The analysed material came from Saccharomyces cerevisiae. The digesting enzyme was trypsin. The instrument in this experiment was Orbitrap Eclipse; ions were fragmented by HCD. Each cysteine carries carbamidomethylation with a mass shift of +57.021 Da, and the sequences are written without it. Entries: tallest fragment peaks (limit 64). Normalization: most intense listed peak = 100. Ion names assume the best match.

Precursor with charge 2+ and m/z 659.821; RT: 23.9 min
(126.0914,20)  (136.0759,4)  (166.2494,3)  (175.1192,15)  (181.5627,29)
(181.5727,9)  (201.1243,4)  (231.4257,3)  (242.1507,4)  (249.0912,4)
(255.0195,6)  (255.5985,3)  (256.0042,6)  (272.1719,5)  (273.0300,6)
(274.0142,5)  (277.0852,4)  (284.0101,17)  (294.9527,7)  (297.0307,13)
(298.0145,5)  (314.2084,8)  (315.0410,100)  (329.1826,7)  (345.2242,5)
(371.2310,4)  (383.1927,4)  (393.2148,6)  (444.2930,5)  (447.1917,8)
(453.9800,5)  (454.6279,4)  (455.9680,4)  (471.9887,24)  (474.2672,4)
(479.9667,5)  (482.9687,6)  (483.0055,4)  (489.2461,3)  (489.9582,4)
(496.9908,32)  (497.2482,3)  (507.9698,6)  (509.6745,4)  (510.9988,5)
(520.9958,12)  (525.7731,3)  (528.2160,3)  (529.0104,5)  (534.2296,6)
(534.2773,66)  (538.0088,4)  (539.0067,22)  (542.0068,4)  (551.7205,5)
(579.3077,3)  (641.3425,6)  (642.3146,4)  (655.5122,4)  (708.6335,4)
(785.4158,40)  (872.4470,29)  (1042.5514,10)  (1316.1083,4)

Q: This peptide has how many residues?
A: Peptide length = 10 residues.

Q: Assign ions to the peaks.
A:
y1+	175.1192
y2+	345.2242
y3+	444.2930
y6+	785.4158
y6++	393.2148
y7+	872.4470
y8+	1042.5514
b2+	277.0852
b3+	447.1917
b3-CH4SO+	383.1927
a2+	249.0912
immonium K(ac)-NH3	126.0914

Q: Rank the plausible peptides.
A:
1) M(ox)EK(ac)SPEDVK(ac)R - probable, 90%

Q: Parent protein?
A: Translation initiation factor RLI1 (RLI1, Q03195), residues 195 to 204.